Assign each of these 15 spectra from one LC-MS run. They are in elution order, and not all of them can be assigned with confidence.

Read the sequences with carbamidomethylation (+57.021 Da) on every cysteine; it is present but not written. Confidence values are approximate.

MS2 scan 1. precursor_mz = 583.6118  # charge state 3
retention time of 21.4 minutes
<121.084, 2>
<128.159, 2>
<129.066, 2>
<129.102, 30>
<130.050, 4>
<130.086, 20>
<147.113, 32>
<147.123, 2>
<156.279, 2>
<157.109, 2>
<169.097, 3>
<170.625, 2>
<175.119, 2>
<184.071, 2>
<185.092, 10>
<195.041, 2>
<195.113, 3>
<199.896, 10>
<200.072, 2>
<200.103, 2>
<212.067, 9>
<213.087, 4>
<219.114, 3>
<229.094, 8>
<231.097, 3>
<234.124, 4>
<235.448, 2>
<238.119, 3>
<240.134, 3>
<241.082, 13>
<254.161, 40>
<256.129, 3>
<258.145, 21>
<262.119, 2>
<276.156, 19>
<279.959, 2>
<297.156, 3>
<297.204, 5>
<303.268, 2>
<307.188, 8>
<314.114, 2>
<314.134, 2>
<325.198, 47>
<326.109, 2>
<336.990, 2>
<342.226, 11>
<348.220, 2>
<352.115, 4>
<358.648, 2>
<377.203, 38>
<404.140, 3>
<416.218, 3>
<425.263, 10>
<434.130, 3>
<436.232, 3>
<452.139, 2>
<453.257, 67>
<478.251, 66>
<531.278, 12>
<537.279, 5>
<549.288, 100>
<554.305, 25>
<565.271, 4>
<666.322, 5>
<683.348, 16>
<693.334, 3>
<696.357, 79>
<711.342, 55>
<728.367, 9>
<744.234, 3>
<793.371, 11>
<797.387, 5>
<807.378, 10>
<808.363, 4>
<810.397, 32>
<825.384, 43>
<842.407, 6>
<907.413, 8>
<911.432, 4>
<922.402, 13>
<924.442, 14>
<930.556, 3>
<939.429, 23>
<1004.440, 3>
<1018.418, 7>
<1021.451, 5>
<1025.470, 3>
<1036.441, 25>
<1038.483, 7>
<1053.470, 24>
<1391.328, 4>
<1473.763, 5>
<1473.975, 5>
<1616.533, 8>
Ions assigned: 549.288: y5, 696.357: y6, 453.257: b4, 478.251: y4, 711.342: b6, 325.198: b3, 825.384: b7, 254.161: b2, 377.203: y3, 147.113: y1, 810.397: y7, 129.102: y1-18, 1036.441: b9-17, 1053.470: b9, 939.429: b8, 258.145: y2-18, 130.086: y1-17, 276.156: y2, 683.348: a6, 924.442: y8, 922.402: b8-17, 531.278: y5-18, 793.371: y7-17, 425.263: a4, 807.378: b7-18, 907.413: y8-17, 307.188: b3-18, 229.094: NN internal, 1038.483: y9, 297.204: a3, 1021.451: y9-17, 797.387: a7, 213.087: TE-18 internal, 808.363: b7-17, 234.124: NF-28 internal, 911.432: a8, 565.271: b5-17, 1025.470: a9, 231.097: TE internal, 693.334: b6-18, 169.097: PA internal, 436.232: b4-17, 297.156: PAQ internal, 219.114: FA internal, 200.103: AQ internal, 262.119: NF internal
Proposed peptide: RPAQEENNNFATTEK [confident, 99%]

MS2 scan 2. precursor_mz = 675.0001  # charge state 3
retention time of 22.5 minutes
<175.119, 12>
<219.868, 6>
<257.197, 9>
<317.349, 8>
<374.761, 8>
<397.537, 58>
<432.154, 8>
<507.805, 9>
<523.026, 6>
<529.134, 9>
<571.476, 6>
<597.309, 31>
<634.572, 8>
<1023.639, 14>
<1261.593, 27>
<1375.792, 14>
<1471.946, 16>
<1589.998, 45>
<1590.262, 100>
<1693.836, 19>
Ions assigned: 597.309: y5, 1261.593: y11, 175.119: y1, 257.197: b2
Proposed peptide: KKTDTSTPDDSHLHVGER [tentative, 60%]

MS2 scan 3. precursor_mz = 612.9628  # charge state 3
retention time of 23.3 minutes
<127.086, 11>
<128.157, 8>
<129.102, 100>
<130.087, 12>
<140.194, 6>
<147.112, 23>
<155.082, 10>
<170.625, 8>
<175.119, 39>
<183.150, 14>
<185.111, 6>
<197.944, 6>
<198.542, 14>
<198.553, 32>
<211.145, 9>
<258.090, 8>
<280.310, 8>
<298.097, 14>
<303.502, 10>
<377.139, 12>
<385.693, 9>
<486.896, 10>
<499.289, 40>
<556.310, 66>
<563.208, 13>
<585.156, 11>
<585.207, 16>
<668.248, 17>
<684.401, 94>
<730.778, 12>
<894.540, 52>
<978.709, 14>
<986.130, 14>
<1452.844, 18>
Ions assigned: 129.102: y1-18, 684.401: y7, 556.310: y6, 894.540: y9, 499.289: y5, 147.112: y1, 183.150: PI-28 internal, 298.097: HC internal, 130.087: y1-17, 377.139: b3-18, 127.086: GP-28 internal, 155.082: GP internal, 211.145: PI internal, 258.090: b2
Proposed peptide: CPHCSEATPIKGPPTGK [fairly confident, 90%]

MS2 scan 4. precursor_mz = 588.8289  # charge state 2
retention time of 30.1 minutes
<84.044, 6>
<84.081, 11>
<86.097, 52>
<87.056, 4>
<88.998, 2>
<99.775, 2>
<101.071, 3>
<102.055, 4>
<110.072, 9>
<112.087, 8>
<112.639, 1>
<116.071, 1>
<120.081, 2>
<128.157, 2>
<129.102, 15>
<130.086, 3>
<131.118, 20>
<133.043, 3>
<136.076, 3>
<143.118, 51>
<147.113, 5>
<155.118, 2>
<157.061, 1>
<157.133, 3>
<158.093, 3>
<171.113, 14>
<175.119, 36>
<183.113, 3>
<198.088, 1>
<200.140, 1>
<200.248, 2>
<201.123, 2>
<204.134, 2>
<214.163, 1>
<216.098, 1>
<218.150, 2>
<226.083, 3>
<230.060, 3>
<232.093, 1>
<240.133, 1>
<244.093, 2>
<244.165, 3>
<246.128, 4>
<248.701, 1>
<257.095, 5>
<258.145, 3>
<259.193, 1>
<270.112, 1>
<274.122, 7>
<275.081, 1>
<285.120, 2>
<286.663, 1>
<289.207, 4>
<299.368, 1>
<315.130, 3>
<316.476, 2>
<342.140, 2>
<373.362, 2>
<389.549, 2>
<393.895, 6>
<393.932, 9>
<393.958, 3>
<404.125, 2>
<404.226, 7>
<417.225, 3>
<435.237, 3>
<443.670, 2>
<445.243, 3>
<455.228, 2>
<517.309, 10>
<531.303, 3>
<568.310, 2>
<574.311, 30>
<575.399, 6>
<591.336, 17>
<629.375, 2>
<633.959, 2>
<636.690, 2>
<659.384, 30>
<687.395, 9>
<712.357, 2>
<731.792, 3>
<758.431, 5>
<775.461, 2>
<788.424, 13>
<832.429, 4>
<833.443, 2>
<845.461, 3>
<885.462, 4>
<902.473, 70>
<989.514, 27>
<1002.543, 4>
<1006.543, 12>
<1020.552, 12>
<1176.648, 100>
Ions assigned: 1176.648: p, 86.097: immonium L/I, 143.118: a2, 175.119: y1, 574.311: y4-17, 989.514: y9-17, 591.336: y4, 171.113: b2, 1006.543: y9, 687.395: y5-17, 112.087: immonium R-17, 758.431: y6-17, 1002.543: b10, 136.076: immonium Y, 417.225: PYR internal, 183.113: IS-18 internal, 158.093: y1-17, 445.243: ALPY internal, 845.461: y7-17, 258.145: b3, 775.461: y6, 568.310: b7-18, 455.228: b6-18, 201.123: IS internal, 232.093: SGS internal, 216.098: GSA internal, 198.088: GSA-18 internal, 240.133: b3-18
Proposed peptide: GISGSALPYRR [confident, 98%]
Looks chimeric with: LCNEAALSAAR (2+, m/z 588.30): 274.122: b2, 404.226: y4, 517.309: y5, 659.384: y7, 788.424: y8, 902.473: y9

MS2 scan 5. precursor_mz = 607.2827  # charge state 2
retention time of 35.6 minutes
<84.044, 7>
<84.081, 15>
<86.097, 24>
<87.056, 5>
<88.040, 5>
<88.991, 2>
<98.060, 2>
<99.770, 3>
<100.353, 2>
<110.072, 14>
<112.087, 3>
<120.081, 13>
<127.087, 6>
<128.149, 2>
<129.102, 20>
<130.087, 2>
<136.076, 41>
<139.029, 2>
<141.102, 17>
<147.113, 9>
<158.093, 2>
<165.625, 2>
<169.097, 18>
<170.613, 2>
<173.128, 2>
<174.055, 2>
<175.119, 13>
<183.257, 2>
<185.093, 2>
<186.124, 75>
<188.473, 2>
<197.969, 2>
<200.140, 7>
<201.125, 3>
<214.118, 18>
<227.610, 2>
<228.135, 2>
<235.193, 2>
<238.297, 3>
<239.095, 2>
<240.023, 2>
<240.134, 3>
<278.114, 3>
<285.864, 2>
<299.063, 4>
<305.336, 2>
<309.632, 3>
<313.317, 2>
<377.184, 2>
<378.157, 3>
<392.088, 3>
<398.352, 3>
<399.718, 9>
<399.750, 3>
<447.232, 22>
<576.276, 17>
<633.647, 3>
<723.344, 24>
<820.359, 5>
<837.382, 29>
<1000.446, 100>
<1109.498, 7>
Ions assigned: 1000.446: y8, 186.124: a2, 136.076: immonium Y, 837.382: y7, 723.344: y6, 447.232: y4, 214.118: b2, 576.276: y5, 120.081: immonium F, 175.119: y1, 84.044: immonium E-18, 87.056: a1, 820.359: y7-17, 112.087: immonium R-17, 278.114: YN internal, 377.184: b3, 158.093: y1-17
Proposed peptide: NVYNFESANR [confident, 99%]

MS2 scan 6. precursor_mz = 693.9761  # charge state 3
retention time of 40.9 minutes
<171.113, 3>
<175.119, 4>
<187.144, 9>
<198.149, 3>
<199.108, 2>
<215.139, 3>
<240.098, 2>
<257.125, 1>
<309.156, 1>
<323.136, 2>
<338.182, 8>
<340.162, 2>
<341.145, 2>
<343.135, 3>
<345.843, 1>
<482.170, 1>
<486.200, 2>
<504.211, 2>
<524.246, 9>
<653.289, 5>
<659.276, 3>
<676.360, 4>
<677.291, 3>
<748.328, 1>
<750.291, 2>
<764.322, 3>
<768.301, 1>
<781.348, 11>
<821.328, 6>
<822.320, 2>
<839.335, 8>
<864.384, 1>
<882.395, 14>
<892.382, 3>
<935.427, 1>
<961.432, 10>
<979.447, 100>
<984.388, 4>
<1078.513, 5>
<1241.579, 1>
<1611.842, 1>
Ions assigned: 979.447: y8, 882.395: y7, 781.348: y6, 961.432: y8-18, 524.246: y4, 839.335: b7, 338.182: y2, 821.328: b7-18, 1078.513: y9, 653.289: y5, 984.388: b8-18, 175.119: y1, 764.322: y6-17, 171.113: PT-28 internal, 341.145: b3-17, 240.098: b2-17, 199.108: PT internal, 504.211: b4-17, 750.291: b6-18, 340.162: b3-18, 482.170: YSCA internal, 257.125: b2, 768.301: b6, 864.384: y7-18, 1241.579: y10
Proposed peptide: QQTYSCAYVPTQEGEYR [confident, 99%]

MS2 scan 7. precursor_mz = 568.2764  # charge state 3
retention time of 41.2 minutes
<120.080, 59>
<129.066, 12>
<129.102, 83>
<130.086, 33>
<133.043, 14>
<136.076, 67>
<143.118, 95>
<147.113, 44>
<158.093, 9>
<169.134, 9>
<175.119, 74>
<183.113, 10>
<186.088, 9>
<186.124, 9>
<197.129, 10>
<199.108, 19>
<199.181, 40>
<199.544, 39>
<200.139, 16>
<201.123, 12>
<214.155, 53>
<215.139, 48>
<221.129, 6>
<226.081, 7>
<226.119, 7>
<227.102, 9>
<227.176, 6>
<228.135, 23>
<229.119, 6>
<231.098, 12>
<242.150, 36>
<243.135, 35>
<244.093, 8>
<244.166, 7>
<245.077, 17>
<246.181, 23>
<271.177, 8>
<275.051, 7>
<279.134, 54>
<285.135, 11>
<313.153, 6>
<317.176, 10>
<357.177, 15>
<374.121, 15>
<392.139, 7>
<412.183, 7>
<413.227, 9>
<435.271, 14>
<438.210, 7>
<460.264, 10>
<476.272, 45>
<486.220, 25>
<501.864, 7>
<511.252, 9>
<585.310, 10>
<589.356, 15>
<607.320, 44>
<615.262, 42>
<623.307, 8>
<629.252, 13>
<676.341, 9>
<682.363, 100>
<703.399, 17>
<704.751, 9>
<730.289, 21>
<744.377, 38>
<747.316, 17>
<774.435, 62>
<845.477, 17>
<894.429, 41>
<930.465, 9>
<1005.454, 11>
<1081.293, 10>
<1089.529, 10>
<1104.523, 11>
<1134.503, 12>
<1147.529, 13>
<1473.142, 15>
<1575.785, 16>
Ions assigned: 682.363: y6, 175.119: y1, 136.076: immonium Y, 215.139: a2, 243.135: b2, 357.177: EIN internal, 133.043: immonium C(cam), 1134.503: y9, 1005.454: y8, 585.310: y5, 413.227: y3, 158.093: y1-17
Proposed peptide: IEINVECYPTATHR [confident, 98%]

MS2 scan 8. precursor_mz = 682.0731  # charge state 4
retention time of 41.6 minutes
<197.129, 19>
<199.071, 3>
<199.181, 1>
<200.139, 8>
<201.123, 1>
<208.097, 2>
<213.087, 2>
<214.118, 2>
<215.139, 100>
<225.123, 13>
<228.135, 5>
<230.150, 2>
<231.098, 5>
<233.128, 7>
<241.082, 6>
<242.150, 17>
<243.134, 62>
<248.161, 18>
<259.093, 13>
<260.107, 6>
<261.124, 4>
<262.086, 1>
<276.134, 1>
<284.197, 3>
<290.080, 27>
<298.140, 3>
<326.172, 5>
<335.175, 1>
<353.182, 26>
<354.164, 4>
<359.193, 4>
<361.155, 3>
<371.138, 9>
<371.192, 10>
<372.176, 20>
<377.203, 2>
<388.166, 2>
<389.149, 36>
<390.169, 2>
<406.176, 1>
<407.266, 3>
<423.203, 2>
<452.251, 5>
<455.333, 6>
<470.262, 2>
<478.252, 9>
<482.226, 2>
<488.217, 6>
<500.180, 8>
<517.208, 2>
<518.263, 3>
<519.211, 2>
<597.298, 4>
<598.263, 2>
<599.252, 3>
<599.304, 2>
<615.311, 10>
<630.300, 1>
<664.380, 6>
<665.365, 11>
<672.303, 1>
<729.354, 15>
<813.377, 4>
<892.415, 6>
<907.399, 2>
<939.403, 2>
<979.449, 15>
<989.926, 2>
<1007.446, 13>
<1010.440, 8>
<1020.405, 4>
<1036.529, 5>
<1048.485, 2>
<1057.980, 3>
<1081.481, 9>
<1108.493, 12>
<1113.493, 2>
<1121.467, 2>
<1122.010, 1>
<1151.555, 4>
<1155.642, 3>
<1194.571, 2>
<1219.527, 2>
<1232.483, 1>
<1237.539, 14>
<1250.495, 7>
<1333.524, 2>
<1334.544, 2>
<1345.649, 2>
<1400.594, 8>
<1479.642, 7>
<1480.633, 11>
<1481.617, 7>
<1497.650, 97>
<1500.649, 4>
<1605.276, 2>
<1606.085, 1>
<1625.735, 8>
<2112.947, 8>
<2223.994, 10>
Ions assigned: 215.139: a2, 1497.650: y12, 243.134: b2, 389.149: VCE internal, 290.080: CE internal, 353.182: EIQ-18 internal, 372.176: b3, 248.161: y2, 242.150: IQ internal, 979.449: y8, 729.354: y6, 1237.539: y10, 259.093: EE internal, 225.123: b2-18, 1007.446: y16(2+), 1108.493: y9, 1480.633: y12-17, 371.192: EIQ internal, 615.311: y5, 2223.994: y18-17, 478.252: y4, 371.138: VCE-18 internal, 2112.947: y17, 1400.594: y11, 1625.735: y13, 200.139: QV-28 internal, 1479.642: y12-18, 233.128: PY-28 internal, 260.107: VC internal, 488.217: VCEV internal, 892.415: y7, 241.082: EE-18 internal, 231.098: TE internal, 228.135: QV internal, 354.164: b3-18, 597.298: y5-18, 813.377: y13(2+), 359.193: y3-18, 261.124: PY internal, 298.140: y7(3+), 518.263: KPYE internal, 1219.527: y10-18, 519.211: PYEE internal, 230.150: y2-18, 517.208: QVCE internal, 390.169: PYE internal, 388.166: QVC internal, 213.087: TE-18 internal, 377.203: y3, 470.262: EIQV internal, 262.086: CE-28 internal
Proposed peptide: LEEIQVCEVKPYEESYNHTETK [confident, 99%]

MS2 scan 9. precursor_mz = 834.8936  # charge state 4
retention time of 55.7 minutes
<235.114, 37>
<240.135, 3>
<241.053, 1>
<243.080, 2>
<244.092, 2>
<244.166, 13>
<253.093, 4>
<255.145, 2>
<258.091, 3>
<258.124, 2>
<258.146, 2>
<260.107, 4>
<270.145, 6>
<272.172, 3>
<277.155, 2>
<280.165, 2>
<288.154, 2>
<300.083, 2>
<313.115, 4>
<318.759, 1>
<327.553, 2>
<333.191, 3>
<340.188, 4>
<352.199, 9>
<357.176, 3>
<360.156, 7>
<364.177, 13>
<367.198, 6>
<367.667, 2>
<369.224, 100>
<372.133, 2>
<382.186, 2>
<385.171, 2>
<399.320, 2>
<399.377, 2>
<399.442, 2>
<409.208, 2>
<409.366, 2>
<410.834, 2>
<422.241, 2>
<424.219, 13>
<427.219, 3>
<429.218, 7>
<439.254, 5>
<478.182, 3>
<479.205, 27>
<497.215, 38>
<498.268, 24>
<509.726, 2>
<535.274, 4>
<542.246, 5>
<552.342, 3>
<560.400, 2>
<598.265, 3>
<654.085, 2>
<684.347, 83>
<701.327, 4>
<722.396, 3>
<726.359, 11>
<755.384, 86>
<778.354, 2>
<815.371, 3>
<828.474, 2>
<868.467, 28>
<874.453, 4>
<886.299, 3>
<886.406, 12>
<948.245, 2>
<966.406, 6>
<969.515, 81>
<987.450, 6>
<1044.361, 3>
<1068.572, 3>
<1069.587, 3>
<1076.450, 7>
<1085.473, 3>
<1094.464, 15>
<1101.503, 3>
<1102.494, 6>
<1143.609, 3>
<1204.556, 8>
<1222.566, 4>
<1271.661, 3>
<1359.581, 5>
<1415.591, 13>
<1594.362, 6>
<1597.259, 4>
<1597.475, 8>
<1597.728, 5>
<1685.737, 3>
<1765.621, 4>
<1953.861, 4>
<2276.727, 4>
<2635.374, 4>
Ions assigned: 369.224: y3, 755.384: y6, 684.347: y5, 969.515: y8, 497.215: b4, 868.467: y7, 479.205: b4-18, 498.268: y4, 1094.464: b10, 364.177: b3-18, 352.199: y3-17, 1204.556: b11-18, 1076.450: b10-18, 360.156: PFD internal, 966.406: b9, 270.145: SVT-18 internal, 542.246: PTVED internal, 1222.566: b11, 272.172: y2, 427.219: PTVE internal, 1068.572: y9, 598.265: PPSGMQ internal, 255.145: y2-17, 778.354: b7, 258.124: AW internal, 382.186: b3, 288.154: SVT internal
Proposed peptide: HPFDPPSGMQKPTVEDTSDDSVTLAWEPPR [fairly confident, 90%]
Looks chimeric with: VCKFPLEVLGPCNTANNYGYGK (3+, m/z 834.40): 260.107: b2, 367.198: y3, 424.219: y4, 701.327: y6, 815.371: y7, 874.453: b7, 886.406: y8, 987.450: y9, 1101.503: y10, 1415.591: y13

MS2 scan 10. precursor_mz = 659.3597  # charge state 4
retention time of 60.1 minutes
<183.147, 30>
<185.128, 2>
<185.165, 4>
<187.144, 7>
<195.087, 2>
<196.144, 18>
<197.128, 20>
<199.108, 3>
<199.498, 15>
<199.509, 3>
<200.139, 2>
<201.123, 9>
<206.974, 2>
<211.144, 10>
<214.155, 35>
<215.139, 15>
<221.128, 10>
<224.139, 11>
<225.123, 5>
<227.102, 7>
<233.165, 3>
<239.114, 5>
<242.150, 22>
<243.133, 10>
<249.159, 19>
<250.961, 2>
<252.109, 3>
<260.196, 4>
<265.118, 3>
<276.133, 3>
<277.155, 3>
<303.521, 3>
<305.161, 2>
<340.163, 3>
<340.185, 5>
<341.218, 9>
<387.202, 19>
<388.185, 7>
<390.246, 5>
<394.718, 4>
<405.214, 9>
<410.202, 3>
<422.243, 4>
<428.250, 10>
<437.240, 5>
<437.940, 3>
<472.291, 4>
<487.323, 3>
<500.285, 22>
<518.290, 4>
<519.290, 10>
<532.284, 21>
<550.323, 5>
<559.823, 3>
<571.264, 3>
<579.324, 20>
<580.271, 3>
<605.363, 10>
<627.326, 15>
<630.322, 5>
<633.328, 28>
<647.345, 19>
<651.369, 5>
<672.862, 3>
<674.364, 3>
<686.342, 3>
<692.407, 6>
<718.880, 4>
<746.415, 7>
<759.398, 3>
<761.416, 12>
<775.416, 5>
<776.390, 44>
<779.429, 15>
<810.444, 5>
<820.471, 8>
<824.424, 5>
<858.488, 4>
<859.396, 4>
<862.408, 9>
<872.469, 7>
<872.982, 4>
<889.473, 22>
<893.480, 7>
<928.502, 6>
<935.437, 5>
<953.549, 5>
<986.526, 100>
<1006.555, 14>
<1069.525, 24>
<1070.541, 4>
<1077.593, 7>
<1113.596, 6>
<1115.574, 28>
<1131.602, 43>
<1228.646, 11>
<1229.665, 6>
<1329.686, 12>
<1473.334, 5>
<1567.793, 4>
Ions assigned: 986.526: y8, 776.390: y6, 214.155: a2, 1115.574: y9, 889.473: y7, 242.150: b2, 500.285: b4-18, 647.345: y5, 387.202: b3-18, 1329.686: y11, 224.139: b2-18, 1228.646: y10, 519.290: y4, 405.214: b3, 388.185: b3-17, 340.185: PEL internal, 437.240: IPPE internal, 651.369: PPELIT internal, 225.123: b2-17, 390.246: y3, 775.416: y13-18(2+), 630.322: y5-17, 550.323: PPELI internal, 824.424: b7-17, 1567.793: y13, 518.290: b4, 340.163: THT internal
Proposed peptide: QIYIPPELITHTIEPIEQESKR [confident, 99%]

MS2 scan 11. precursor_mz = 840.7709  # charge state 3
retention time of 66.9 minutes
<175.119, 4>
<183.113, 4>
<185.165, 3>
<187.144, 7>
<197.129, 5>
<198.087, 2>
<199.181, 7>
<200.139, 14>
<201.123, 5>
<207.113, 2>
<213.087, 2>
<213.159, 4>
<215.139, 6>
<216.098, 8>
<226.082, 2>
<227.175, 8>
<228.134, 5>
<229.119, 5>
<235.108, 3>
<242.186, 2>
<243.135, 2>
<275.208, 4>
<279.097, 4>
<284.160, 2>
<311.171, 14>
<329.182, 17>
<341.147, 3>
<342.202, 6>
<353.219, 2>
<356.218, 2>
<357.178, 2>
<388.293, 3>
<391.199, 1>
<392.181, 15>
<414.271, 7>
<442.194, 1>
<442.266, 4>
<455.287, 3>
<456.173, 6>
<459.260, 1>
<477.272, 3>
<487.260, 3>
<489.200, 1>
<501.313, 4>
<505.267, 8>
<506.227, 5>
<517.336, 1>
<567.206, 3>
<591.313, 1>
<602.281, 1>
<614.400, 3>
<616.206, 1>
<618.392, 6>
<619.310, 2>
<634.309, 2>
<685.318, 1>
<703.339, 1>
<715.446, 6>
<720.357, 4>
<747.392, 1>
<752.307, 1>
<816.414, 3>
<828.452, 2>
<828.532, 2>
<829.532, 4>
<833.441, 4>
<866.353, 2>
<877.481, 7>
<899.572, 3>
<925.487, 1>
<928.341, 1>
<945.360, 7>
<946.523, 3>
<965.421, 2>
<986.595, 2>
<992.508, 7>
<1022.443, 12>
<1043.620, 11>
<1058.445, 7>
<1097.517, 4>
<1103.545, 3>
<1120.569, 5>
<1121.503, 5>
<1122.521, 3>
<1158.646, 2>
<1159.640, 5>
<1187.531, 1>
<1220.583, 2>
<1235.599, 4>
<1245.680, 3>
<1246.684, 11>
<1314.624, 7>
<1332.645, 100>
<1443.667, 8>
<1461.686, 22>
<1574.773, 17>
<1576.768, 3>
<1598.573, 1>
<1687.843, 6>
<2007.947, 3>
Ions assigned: 1332.645: y11, 1461.686: y12, 329.182: b3, 1574.773: y13, 392.181: IYD internal, 200.139: NI-28 internal, 311.171: b3-18, 216.098: TN internal, 227.175: IL internal, 505.267: IYDI internal, 1443.667: y12-18, 1314.624: y11-18, 877.481: y7, 992.508: y8, 414.271: a4, 187.144: a2, 199.181: IL-28 internal, 342.202: DIL internal, 456.173: PDQD internal, 215.139: b2, 1687.843: y14, 201.123: VT internal, 197.129: b2-18, 228.134: NI internal, 229.119: DI internal, 506.227: NIYD internal, 1120.569: y9, 833.441: b7, 1235.599: y10, 275.208: y2, 720.357: b6, 442.266: b4, 279.097: YD internal, 183.113: VT-18 internal, 946.523: b8, 455.287: DILL internal, 1103.545: y9-17, 388.293: y3, 341.147: PDQ internal, 816.414: b7-17, 243.135: LE internal, 356.218: LLE internal, 198.087: TN-18 internal, 213.087: PD internal, 242.186: IK internal, 391.199: NIY internal, 616.206: PDQDC internal, 517.336: y4
Proposed peptide: LTNIYDILLEPDQDCVTEIKK [confident, 99%]

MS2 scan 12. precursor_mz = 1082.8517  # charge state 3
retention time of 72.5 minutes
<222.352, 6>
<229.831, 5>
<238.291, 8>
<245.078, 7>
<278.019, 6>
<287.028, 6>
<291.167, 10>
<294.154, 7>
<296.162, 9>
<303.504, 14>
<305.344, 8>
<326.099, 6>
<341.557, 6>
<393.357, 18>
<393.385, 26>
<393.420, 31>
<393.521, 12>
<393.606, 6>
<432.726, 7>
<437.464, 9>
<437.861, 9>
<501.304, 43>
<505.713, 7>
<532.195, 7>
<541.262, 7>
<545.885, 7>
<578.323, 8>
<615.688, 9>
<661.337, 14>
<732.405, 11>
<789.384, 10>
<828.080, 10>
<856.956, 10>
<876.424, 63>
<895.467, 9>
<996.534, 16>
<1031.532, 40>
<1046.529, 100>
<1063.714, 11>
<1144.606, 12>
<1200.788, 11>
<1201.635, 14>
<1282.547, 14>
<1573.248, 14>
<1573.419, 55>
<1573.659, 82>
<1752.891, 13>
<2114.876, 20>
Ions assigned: 1046.529: y10, 876.424: y8, 501.304: y5, 996.534: b10, 661.337: y6, 789.384: y7, 291.167: y3, 541.262: PESNI internal
Proposed peptide: AIGTPESNIIECVDIDECAIGISQCPIGSK [tentative, 60%]

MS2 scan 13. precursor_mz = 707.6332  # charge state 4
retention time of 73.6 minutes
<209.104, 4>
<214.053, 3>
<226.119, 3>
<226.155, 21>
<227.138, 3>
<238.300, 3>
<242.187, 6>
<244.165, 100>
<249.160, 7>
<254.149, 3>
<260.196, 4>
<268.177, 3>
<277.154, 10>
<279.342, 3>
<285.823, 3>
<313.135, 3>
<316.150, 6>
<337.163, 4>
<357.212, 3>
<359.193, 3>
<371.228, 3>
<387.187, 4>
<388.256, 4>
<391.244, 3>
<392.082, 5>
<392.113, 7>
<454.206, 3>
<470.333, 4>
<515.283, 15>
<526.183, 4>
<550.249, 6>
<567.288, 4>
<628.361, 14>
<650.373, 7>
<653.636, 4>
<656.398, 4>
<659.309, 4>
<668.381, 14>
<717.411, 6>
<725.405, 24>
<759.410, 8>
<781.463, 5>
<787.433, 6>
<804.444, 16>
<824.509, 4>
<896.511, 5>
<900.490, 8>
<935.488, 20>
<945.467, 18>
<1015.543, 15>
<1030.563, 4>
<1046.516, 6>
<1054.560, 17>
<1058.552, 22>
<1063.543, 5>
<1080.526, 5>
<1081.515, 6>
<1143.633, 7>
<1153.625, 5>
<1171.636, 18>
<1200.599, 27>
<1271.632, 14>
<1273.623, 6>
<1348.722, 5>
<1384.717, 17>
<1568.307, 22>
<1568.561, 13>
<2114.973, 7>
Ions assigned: 1200.599: y10, 935.488: y8, 1384.717: y12, 1054.560: b10, 804.444: y7, 668.381: b6, 1271.632: y11, 650.373: b6-18, 1046.516: y9-17, 242.187: y2-18, 717.411: y6, 316.150: SDI internal, 1063.543: y9, 781.463: b7, 387.187: LASD internal, 337.163: AHQ internal, 388.256: y3, 260.196: y2, 371.228: y3-17, 268.177: b2-17
Proposed peptide: KRPANTLASDIYIIAHQMSITDQIK [confident, 99%]

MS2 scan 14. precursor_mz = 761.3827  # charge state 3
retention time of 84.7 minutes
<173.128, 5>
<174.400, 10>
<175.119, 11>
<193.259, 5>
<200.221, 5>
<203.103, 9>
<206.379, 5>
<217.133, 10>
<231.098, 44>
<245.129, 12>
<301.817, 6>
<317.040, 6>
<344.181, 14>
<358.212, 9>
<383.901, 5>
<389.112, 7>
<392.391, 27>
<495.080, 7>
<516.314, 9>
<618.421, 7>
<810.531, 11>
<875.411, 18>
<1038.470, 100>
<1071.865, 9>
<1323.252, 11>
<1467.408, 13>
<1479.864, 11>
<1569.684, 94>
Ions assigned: 1038.470: y8, 231.098: b2, 875.411: y7, 344.181: b3, 245.129: PF internal, 175.119: y1, 217.133: PF-28 internal, 516.314: y4, 203.103: a2, 358.212: IPF internal
Proposed peptide: TELIPFLTDTIYDEDEVLR [fairly confident, 90%]

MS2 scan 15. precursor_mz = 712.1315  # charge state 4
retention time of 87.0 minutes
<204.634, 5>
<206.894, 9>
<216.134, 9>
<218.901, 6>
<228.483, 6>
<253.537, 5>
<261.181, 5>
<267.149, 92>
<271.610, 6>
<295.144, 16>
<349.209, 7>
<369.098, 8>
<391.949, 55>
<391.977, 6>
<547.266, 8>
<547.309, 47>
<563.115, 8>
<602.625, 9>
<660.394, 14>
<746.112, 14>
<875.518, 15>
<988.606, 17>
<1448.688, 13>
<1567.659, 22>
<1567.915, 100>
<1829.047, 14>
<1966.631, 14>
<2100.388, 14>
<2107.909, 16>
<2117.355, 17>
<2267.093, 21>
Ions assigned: 267.149: a2, 547.309: y5, 988.606: y9, 295.144: b2, 875.518: y8, 660.394: y6, 349.209: y3
Proposed peptide: FFEGTAEQM[Oxidation]FKALIEVLSKLPTTTK [fairly confident, 90%]

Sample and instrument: The sample is from Schistosoma mansoni. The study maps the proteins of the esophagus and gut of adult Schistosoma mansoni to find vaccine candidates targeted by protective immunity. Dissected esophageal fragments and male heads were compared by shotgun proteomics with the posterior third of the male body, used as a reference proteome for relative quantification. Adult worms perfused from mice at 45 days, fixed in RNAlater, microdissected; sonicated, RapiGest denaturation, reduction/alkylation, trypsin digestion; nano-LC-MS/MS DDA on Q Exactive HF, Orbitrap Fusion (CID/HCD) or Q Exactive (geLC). The sample: material: esophageal fragment; time: adult, 45 days after mouse infection. The peptides come from proteins digested with trypsin.